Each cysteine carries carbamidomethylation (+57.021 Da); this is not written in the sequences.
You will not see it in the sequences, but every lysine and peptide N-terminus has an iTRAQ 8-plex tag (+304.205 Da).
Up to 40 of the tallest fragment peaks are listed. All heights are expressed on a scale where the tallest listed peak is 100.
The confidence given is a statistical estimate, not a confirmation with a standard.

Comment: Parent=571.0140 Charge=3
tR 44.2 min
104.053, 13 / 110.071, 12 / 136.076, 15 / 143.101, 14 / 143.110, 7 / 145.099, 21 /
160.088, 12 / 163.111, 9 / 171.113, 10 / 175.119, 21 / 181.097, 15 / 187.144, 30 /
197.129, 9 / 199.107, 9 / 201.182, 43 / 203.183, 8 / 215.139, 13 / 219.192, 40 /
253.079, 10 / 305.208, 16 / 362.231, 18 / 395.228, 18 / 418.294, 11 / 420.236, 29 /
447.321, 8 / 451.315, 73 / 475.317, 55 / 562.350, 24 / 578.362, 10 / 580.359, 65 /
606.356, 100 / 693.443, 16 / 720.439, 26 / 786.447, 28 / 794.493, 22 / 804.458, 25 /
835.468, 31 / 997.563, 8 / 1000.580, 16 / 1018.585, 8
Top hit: GIMPTITIEK
Estimated confidence: 0.99
Monoisotopic mass: 1710.0211 Da | Precursor error: -0.5 ppm | Matched intensity: 62% | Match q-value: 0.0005 | Source protein: Adenylyl cyclase-associated protein (C7M84_004819, A0A3R7PMB6) | Species: Penaeus vannamei | Observed mass: 1710.020 Da | Peptide ends: one end was not made by the enzyme | Residues whose order the peaks leave open: P4-T5
Ion assignments: 104.053 = imm M; 171.113 = internal-PT-CO; 181.097 = internal-PT-H2O; 187.144 = internal-TI-CO; 197.129 = internal-TI-H2O; 199.107 = internal-PT; 215.139 = internal-TI; 362.231 = b1; 447.321 = a2; 451.315 = y1; 475.317 = b2; 562.350 = y2-H2O; 578.362 = a3; 580.359 = y2; 606.356 = b3; 693.443 = y3; 786.447 = b5-H2O; 794.493 = y4; 804.458 = b5; 1000.580 = b7-H2O; 1018.585 = b7

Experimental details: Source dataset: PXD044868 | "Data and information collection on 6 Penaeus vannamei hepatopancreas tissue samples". This sample is of Penaeus vannamei origin. Sample details: material: hepatopancreas; treatment: white spot syndrome virus infection; time: 12 h post infection. Protease for the digest: trypsin. Tandem mass spectra were obtained on Q Exactive HF.